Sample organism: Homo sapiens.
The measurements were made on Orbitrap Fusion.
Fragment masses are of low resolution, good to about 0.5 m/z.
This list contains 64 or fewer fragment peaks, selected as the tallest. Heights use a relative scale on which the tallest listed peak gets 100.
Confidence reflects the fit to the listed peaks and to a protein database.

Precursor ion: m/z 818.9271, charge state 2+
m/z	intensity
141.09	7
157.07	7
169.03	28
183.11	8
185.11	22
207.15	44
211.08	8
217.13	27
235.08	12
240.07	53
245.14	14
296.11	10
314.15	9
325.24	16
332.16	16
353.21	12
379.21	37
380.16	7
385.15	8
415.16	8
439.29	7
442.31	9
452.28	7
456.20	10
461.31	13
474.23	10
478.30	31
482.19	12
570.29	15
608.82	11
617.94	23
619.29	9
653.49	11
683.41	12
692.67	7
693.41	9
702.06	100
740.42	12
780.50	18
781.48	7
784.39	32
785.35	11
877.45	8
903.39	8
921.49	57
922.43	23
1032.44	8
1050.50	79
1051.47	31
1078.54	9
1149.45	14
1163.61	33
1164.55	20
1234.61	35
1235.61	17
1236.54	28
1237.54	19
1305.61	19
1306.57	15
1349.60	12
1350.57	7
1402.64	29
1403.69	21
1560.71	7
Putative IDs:
  SFPAAIEHTIQWAR[+10.0083] - 0.99
Modified residues: a heavy SILAC label on R14 | Chemical formula: C69[13C]6H111N17[15N]4O20 | Mass error: -0.0 ppm | Share of listed intensity explained: 65% | Backbone bonds with an ion: 11 of 13 | Species: Homo sapiens | Precursor neutral mass: 1635.840 Da
Peak assignments: 702.06: y12^2, 1050.50: y8, 921.49: y7, 207.15: a2, 1234.61: y10, 1163.61: y9, 784.39: y6, 1051.47: y8+i, 1402.64: y12, 217.13: b2-H2O, 922.43: y7+i, 617.94: y10^2, 185.11: y1, 1403.69: y12+i, 1164.55: y9+i, 1305.61: y11, 1235.61: y10+i, 332.16: b3, 1306.57: y11+i, 570.29: y4, 461.31: y7^2, 235.08: b2, 683.41: y5, 653.49: y11^2, 785.35: y6+i, 608.82: y10-H2O^2, 456.20: b5-H2O, 474.23: b5, 314.15: b3-H2O, 442.31: y3, 903.39: y7-H2O, 1032.44: y8-H2O, 385.15: b4-H2O, 452.28: y7-H2O^2